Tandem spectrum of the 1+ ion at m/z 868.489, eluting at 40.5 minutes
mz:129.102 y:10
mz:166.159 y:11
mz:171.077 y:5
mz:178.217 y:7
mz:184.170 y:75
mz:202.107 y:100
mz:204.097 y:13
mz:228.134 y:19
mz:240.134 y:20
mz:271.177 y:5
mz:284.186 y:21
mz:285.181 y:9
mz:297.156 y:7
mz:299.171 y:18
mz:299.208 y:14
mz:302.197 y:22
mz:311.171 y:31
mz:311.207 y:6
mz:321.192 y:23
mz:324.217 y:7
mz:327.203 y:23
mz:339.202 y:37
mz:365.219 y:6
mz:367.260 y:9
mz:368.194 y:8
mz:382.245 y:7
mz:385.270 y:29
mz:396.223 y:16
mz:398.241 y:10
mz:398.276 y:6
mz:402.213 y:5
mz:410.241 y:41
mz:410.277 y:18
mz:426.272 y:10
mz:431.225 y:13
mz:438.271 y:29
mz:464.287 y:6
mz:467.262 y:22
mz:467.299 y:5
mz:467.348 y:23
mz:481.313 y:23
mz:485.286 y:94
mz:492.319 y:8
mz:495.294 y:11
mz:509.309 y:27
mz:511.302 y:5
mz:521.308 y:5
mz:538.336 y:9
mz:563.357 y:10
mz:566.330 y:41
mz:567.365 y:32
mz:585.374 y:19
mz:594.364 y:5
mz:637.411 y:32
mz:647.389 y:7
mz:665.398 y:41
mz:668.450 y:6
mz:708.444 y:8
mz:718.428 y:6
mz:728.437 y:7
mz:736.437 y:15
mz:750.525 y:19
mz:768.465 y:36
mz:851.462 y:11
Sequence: [Gln->pyro-Glu]-QKVVAGVAN
Estimated confidence: near certain, 99%
Precursor neutral mass: 867.482 Da
Order not fixed by the main ion series: Q1-K2
Marked peaks:
mz:129.102 y:10 assignment:none
mz:166.159 y:11 assignment:none
mz:171.077 y:5 assignment:none
mz:178.217 y:7 assignment:none
mz:184.170 y:75 assignment:none
mz:202.107 y:100 assignment:none
mz:204.097 y:13 assignment:y2
mz:228.134 y:19 assignment:internal-VAG
mz:240.134 y:20 assignment:b2
mz:271.177 y:5 assignment:none
mz:284.186 y:21 assignment:none
mz:285.181 y:9 assignment:none
mz:297.156 y:7 assignment:none
mz:299.171 y:18 assignment:internal-AGVA
mz:299.208 y:14 assignment:none
mz:302.197 y:22 assignment:none
mz:311.171 y:31 assignment:none
mz:311.207 y:6 assignment:a3
mz:321.192 y:23 assignment:none
mz:324.217 y:7 assignment:none
mz:327.203 y:23 assignment:internal-VVAG
mz:339.202 y:37 assignment:b3
mz:365.219 y:6 assignment:none
mz:367.260 y:9 assignment:none
mz:368.194 y:8 assignment:none
mz:382.245 y:7 assignment:none
mz:385.270 y:29 assignment:none
mz:396.223 y:16 assignment:none
mz:398.241 y:10 assignment:none
mz:398.276 y:6 assignment:internal-KVVA
mz:402.213 y:5 assignment:none
mz:410.241 y:41 assignment:none
mz:410.277 y:18 assignment:a4
mz:426.272 y:10 assignment:none
mz:431.225 y:13 assignment:y5
mz:438.271 y:29 assignment:b4
mz:464.287 y:6 assignment:none
mz:467.262 y:22 assignment:none
mz:467.299 y:5 assignment:none
mz:467.348 y:23 assignment:none
mz:481.313 y:23 assignment:a5
mz:485.286 y:94 assignment:none
mz:492.319 y:8 assignment:none
mz:495.294 y:11 assignment:none
mz:509.309 y:27 assignment:b5
mz:511.302 y:5 assignment:none
mz:521.308 y:5 assignment:none
mz:538.336 y:9 assignment:a6
mz:563.357 y:10 assignment:none
mz:566.330 y:41 assignment:b6
mz:567.365 y:32 assignment:none
mz:585.374 y:19 assignment:none
mz:594.364 y:5 assignment:none
mz:637.411 y:32 assignment:none
mz:647.389 y:7 assignment:b7-H2O
mz:665.398 y:41 assignment:b7
mz:668.450 y:6 assignment:none
mz:708.444 y:8 assignment:a8
mz:718.428 y:6 assignment:b8-H2O
mz:728.437 y:7 assignment:none
mz:736.437 y:15 assignment:b8
mz:750.525 y:19 assignment:none
mz:768.465 y:36 assignment:none
mz:851.462 y:11 assignment:precursor-NH3

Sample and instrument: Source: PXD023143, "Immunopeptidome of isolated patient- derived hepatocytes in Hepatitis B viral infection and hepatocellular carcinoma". Species: Homo sapiens. No protease was added before measurement. Fragmentation: HCD; instrument: Orbitrap Fusion Lumos.